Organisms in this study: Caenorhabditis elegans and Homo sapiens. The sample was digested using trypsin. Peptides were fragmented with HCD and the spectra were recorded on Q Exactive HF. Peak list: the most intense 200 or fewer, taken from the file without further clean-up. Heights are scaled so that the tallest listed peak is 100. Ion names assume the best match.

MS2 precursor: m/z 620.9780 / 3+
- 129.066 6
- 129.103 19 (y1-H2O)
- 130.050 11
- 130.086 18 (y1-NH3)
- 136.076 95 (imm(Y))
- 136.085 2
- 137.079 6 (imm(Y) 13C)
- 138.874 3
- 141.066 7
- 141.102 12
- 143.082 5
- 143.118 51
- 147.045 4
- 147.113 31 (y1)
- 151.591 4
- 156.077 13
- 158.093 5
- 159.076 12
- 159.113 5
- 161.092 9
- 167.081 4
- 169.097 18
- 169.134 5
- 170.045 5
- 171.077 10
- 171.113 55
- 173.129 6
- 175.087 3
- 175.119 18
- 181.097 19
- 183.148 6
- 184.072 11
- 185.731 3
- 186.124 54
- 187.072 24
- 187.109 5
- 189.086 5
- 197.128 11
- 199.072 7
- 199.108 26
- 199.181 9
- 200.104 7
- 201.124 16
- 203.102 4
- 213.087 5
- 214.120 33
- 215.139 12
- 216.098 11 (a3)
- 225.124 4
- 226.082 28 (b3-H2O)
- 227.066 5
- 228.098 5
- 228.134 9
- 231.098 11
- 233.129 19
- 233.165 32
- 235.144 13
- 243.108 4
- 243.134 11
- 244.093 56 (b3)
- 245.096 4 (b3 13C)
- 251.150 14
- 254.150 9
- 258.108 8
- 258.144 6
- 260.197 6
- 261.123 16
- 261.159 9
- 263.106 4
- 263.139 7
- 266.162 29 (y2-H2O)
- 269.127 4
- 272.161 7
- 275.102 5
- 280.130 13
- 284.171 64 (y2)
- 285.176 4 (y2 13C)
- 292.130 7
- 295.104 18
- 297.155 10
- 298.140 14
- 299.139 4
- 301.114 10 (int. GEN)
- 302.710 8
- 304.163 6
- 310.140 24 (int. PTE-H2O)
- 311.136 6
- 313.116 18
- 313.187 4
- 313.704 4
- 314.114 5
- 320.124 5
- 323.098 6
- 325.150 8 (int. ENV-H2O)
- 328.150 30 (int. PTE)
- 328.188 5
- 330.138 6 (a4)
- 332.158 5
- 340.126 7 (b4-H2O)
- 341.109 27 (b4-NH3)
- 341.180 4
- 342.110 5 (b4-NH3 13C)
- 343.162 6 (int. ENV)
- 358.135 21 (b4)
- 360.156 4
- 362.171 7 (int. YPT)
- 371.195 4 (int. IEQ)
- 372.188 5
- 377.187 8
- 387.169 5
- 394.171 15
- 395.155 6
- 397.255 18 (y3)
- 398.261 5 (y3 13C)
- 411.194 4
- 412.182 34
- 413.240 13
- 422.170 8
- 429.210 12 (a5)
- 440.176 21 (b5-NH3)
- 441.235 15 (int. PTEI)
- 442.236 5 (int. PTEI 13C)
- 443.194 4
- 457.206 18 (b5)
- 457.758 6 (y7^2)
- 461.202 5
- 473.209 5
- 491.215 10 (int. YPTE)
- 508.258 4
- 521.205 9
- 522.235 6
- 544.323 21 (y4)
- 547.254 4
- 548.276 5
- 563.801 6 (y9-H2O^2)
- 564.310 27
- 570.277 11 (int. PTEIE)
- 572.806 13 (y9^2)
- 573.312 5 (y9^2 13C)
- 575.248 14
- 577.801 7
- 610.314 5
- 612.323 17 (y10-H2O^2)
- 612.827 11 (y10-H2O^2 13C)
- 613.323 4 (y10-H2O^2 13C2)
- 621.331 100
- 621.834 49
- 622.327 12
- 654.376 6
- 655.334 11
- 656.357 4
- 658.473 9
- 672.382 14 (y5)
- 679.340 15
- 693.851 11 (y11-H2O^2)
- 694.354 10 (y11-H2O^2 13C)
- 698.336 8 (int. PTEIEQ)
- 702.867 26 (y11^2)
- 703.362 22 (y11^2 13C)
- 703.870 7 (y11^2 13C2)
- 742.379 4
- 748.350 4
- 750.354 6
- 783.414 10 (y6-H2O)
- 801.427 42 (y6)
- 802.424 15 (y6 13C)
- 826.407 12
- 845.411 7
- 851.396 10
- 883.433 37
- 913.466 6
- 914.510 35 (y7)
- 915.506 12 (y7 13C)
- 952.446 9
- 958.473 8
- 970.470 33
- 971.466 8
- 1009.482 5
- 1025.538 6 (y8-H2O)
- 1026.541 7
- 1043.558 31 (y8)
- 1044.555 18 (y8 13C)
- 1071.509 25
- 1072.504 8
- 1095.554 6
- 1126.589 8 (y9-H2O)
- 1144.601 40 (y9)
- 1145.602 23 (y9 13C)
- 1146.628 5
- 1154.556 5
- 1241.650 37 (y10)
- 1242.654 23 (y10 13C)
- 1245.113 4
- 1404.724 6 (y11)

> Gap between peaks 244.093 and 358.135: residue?
Subtraction gives 114.042, which matches the residue mass of asparagine (N) (114.043).

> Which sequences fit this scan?
GGENVYPTEIEQFLHK
Conf.: secure, 99%

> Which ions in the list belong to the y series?
y1, y2, y3, y4, y5, y6, y7, y8, y9, y10 and y11.

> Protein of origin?
Medium-chain acyl-CoA ligase ACSF2, mitochondrial (acs-2, O18693, Caenorhabditis elegans), residues 502 to 517.

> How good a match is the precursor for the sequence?
The mass error is +3.6 ppm, as the calculated m/z is 620.9757.